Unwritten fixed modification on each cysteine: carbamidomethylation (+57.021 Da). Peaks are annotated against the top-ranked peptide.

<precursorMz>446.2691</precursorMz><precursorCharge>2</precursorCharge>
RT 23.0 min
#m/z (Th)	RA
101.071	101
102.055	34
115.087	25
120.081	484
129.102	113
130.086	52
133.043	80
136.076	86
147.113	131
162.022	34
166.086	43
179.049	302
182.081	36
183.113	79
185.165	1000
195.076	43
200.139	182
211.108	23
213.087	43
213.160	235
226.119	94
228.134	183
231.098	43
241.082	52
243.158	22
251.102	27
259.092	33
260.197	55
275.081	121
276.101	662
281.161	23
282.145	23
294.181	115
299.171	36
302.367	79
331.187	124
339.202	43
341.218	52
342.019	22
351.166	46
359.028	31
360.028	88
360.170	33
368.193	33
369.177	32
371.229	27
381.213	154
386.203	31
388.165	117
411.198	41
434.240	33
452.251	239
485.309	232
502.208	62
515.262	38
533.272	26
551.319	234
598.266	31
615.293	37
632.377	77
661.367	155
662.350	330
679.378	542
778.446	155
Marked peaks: 147.11 = y1 +K; 294.18 = y2 +F; 381.21 = y3 +S; 452.25 = y4 +A; 551.32 = y5 +V; 679.38 = y6 +Q; 778.45 = y7 +V; 213.16 = b2 +LV; 341.22 = b3 +Q; 129.10 = y1-H2O; 130.09 = y1-NH3; 434.24 = y4-H2O; 661.37 = y6-H2O; 662.35 = y6-NH3; 331.19 = y6-H2O++; 185.17 = a2; 200.14 = internal VQ-CO; 228.13 = internal VQ; 299.17 = internal QVA; 386.20 = internal QVAS; 101.07 = Imm-Q; 120.08 = Imm-F
Peptide call: LVQVASFK
Confidence in the match: secure
Modifications: none; Formula: C42H70N10O11; Calculated monoisotopic mass: 890.5226 Da; Explained intensity: 60%; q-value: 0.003; Measured neutral mass: 890.524 Da; Peptide ends: one end was not made by the enzyme; Order not fixed by the main ion series: none

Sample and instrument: The sample was taken from Legionella pneumophila. Proteolysis: trypsin. The instrument in this experiment was Q Exactive; ions were fragmented by HCD.